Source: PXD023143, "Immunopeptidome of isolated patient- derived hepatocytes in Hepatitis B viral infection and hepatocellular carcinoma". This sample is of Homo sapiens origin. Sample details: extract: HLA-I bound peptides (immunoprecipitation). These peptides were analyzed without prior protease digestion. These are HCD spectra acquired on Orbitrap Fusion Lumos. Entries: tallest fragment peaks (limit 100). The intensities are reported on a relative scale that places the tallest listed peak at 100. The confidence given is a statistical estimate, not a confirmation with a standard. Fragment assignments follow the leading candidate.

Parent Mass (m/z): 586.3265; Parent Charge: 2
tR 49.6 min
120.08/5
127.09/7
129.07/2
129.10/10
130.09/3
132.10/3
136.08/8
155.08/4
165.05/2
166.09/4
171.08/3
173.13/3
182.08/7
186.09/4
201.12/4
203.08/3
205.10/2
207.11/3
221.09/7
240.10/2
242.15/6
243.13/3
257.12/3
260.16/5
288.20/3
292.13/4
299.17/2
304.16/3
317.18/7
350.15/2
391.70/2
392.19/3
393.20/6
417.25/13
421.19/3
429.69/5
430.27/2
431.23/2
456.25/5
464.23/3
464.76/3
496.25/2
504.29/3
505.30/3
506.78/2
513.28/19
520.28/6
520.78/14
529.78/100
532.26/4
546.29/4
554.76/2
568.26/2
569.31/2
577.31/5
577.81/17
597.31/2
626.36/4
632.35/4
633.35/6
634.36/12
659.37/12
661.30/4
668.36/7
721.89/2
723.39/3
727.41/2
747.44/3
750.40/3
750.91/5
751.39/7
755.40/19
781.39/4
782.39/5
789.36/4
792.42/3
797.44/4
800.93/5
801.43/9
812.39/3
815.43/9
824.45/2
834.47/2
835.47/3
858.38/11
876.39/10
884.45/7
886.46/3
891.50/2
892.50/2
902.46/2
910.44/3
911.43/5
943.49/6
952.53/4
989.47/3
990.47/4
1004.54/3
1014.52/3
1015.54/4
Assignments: 755.40 is b6+ | 513.28 is b4+ | 577.81 is p-NH3++ | 520.78 is b8++ | 417.25 is y3+ | 659.37 is y5+ | 884.45 is b7+ | 546.29 is y4+ | 1015.54 is y8+ | 626.36 is b5+ | 288.20 is y2+ | 132.10 is y1+ | 496.25 is b4-NH3+ | 902.46 is y7+ | 727.41 is a6+
Matches:
#1 RLQDIEERI (confidence 95%)
Mods: none
Chemical formula: C49H86N16O17
Theoretical neutral mass: 1170.6357 Da
Bonds covered: 7 of 8
From protein: RNA-binding protein 41 (RBM41, Q96IZ5)